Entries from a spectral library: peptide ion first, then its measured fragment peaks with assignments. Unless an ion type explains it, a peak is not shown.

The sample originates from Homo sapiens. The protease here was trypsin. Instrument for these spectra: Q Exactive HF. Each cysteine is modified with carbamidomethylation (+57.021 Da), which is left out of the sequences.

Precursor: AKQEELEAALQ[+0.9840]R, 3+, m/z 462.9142
175.120 <100.0> = y1
304.163 <23.9> = y2
417.247 <47.4> = y3
488.280 <54.6> = y4
559.323 <83.3> = y5
586.285 <31.2> = b5
688.367 <35.3> = y6
Confidence: 0.99